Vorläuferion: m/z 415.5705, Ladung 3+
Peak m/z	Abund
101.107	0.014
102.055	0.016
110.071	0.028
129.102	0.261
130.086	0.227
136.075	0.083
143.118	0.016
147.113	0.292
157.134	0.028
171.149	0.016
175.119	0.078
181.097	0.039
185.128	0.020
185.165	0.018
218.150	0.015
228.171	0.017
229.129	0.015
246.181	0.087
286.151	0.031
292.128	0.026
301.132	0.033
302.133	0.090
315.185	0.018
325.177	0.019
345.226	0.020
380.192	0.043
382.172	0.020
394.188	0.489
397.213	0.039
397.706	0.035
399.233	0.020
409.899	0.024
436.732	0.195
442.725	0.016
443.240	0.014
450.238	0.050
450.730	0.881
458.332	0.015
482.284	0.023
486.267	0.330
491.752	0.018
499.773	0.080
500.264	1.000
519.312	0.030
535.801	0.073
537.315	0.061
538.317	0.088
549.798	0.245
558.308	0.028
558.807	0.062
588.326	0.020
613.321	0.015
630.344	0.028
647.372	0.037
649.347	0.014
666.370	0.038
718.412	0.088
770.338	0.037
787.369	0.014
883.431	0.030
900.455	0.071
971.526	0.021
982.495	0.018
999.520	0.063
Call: RREESELVVK, high
Modifications: none | Calculated mass: 1243.6884 Da | Error: +1.0 ppm | Backbone bonds with an ion: 5 of 9 | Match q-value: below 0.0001 | Protein: Alpha-2-macroglobulin domain protein (Amuc_1565, B2ULJ9) | Order not shown by the fragments: R1-E4, S5-E6
Peak annotations: 147.113 [y1 +K] | 246.181 [y2 +V] | 458.332 [y4 +LV] | 286.151 [b4++] | 787.369 [b6 +SE] | 394.188 [b6++] | 900.455 [b7 +L] | 450.730 [b7++] | 999.520 [b8 +V] | 500.264 [b8++] | 549.798 [b9++ +V] | 129.102 [y1-H2O] | 130.086 [y1-NH3] | 228.171 [y2-H2O] | 770.338 [b6-NH3] | 883.431 [b7-NH3] | 982.495 [b8-NH3] | 491.752 [b8-NH3++] | 971.526 [a8] | 409.899 [parent-NH3+++] | 101.107 [immonium K] | 102.055 [immonium E]

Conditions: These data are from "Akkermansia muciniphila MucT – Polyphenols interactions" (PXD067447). The specimen is from Akkermansia muciniphila ATCC BAA-835. Conditions of this sample: strain: MucT (ATCC BAA-835); material: cells; medium: basal medium; treatment: vehicle control; time: 21 h. Digest: trypsin. Measured on Orbitrap Exploris 480 (HCD).